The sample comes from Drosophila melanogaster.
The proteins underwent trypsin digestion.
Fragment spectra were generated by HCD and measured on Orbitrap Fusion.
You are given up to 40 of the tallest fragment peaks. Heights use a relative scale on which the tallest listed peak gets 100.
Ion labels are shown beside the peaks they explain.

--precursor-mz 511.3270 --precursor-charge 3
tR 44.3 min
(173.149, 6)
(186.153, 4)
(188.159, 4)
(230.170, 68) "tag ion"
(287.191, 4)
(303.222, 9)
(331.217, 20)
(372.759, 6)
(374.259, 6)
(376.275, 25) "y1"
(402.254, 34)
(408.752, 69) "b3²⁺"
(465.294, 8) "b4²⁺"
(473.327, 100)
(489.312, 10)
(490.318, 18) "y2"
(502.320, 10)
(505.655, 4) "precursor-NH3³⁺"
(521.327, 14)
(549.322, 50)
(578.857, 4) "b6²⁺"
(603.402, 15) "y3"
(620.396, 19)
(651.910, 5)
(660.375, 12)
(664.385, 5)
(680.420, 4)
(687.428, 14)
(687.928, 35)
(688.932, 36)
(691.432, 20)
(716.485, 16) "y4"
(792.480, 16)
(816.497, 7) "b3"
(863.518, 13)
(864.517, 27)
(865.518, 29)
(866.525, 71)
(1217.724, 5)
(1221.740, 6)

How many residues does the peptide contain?
Its length is 7 residues.

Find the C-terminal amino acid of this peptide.
That is lysine (K).

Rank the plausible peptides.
{"[TMT6plex]-K[TMT6plex]NDILNK[TMT6plex]": 0.90}

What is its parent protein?
Su(P) protein (mPges2, O77287), residues 227 to 233.

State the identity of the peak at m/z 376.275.
m/z 376.275 is due to y1, that is, the last residue (K), charge 1+.